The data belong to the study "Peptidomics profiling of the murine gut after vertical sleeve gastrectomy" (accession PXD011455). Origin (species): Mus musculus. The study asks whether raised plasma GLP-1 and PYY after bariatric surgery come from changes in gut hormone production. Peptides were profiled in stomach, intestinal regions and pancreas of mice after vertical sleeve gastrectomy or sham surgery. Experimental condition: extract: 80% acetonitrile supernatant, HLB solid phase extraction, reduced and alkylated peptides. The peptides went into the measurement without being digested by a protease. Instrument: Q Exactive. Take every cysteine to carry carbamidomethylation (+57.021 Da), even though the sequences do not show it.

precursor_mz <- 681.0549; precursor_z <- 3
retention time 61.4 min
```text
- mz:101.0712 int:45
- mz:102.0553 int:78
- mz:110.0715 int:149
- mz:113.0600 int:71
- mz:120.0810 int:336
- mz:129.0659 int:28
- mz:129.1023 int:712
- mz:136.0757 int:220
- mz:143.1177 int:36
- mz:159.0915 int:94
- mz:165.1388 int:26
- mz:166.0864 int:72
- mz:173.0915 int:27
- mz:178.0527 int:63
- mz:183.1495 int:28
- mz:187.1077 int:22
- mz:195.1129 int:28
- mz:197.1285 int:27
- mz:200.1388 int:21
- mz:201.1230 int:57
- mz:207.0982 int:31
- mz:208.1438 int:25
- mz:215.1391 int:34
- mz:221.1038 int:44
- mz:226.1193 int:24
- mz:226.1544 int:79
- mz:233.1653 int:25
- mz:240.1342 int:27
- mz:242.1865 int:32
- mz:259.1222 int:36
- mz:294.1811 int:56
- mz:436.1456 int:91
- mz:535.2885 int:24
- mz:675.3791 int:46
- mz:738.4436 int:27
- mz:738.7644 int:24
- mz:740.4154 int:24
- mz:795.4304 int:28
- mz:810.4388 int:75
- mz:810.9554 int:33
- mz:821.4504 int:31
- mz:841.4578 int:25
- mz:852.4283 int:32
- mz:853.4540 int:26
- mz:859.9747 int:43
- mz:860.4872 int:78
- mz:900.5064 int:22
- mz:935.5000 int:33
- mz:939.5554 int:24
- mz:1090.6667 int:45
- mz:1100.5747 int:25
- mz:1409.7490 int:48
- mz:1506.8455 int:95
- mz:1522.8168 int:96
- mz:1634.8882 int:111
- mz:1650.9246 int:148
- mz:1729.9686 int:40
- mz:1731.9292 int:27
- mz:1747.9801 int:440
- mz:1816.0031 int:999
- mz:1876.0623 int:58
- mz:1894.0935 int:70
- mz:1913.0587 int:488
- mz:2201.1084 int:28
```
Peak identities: y1 +F at 166.0864, y2 +K at 294.1811, y9 at 1090.6667, y13 at 1506.8455, y15++ +PD at 859.9747, y16 +P at 1816.0031, y17 +P at 1913.0587, b2 +KP at 226.1544, b5 +PPD at 535.2885, b8 +GPY at 852.4283, b15 at 1634.8882, b16 +L at 1747.9801, b17 +K at 1876.0623, b2-H2O at 208.1438, b16-H2O at 1729.9686, prec-NH3+++ at 675.3791, internal PP at 195.1129, internal TV at 201.1230, internal LK at 242.1865, imm(E) at 102.0553, imm(F) at 120.0810, imm(Y) at 136.0757
Best hit: KPPPDGPYVEVVRTVLKF
Probability: 0.99
Also possible: none in contention
Molecular formula: C97H153N23O25
Monoisotopic mass: 2040.1408 Da
Share of listed intensity explained: 57%
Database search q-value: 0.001
From protein: Glutathione S-transferase A4 (Gsta4, P24472)
Protein's organism: Mus musculus